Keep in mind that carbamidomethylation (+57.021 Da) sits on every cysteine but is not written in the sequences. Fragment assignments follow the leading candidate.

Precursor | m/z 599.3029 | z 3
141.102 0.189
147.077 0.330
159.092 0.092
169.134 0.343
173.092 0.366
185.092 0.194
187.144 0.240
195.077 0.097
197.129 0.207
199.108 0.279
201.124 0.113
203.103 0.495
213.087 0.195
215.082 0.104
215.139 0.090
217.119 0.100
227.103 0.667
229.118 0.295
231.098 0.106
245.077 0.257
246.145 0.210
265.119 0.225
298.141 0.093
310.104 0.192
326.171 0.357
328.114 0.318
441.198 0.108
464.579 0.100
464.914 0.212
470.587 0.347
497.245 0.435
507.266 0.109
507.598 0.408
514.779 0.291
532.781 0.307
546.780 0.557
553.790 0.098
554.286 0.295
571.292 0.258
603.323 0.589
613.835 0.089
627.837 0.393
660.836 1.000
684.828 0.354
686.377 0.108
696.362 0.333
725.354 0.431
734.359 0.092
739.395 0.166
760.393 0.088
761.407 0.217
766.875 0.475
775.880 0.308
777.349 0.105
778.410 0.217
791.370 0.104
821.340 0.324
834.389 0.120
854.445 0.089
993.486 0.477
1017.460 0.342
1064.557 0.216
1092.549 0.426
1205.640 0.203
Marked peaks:
| m/z | ion |
|---|---|
| 246.145 | y(2) |
| 696.362 | b(5) |
| 993.486 | b(8) |
| 497.245 | b(8)²⁺ |
| 1092.549 | b(9) |
| 546.780 | b(9)²⁺ |
| 1205.640 | b(10) |
| 603.323 | b(10)²⁺ |
| 660.836 | b(11)²⁺ |
| 725.354 | b(12)²⁺ |
| 775.880 | b(13)²⁺ |
| 229.118 | y(2)-NH3 |
| 766.875 | b(13)-H2O²⁺ |
| 1064.557 | a(9) |
| 298.141 | int. APE |
| 326.171 | int. PEV |
| 554.286 | int. PEVLD |
Leading candidate: TKRYM[Oxidation]APEVLDETIN
Confidence in the match: firm, 99%
Modified residues: oxidation on M5; Molecular formula: C77H126N20O27S; Monoisotopic mass: 1794.8822 Da; Share of listed intensity explained: 40%; Bonds covered: 7 of 14; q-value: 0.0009; Protein's organism: Mus musculus; Observed mass: 1794.887 Da; Stretches of unproven order: T1-M5, A6-E8, I14-N15

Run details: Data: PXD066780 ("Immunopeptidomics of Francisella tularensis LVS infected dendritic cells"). Data were acquired on peptides that had not been treated with a protease. What were the spectra measured on? Q Exactive.